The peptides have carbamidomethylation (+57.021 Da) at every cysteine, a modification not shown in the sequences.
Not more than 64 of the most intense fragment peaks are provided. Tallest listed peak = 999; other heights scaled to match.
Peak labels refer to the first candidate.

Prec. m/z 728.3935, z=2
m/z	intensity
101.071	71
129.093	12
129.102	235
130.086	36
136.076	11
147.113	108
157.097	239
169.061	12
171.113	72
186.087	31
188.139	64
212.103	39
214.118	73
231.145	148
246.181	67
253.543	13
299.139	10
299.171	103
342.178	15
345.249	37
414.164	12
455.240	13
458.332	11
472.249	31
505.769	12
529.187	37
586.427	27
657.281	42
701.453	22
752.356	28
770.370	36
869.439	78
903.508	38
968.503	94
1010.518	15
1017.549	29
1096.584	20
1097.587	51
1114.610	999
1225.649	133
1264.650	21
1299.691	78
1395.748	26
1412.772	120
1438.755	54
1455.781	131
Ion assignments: 147.113 -> y_1 +K, 246.181 -> y_2 +V, 345.249 -> y_3 +V, 458.332 -> y_4 +I, 586.427 -> y_5 +K, 701.453 -> y_6 +D, 903.508 -> y_8 +SD, 1017.549 -> y_9 +N, 1114.610 -> y_10 +P, 1299.691 -> y_12 +GQ, 157.097 -> b_1 +[Carbamyl]-L, 214.118 -> b_2 +G, 342.178 -> b_3 +Q, 130.086 -> y_1-NH3, 1097.587 -> y_10-NH3, 1225.649 -> y_11-NH3, 129.102 -> a_1, 1455.781 -> precursor, 186.087 -> GQ internal, 212.103 -> PN internal, 414.164 -> PNSD internal, 529.187 -> PNSDD internal, 657.281 -> PNSDDK internal, 101.071 -> Imm-Q
Candidate: [Carbamyl]-LGQPNSDDKIVVK - 0.85
Modified residues: carbamylation on the N-terminus; Elemental formula: C62H106N18O22; Error: -0.3 ppm; Bond coverage: 11 of 12; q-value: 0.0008; Source protein: Costars family protein v1g158749 (v1g158749, A7RHL5); Residues: 17-29; Organism: Nematostella vectensis; Measured neutral mass: 1454.772 Da; Order not shown by the fragments: S6-D7

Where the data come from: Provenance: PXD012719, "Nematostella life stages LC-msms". Taxonomy: Nematostella vectensis. Cleaved with trypsin. Run on Q Exactive. Note that fragments of known charge are reported as if singly charged.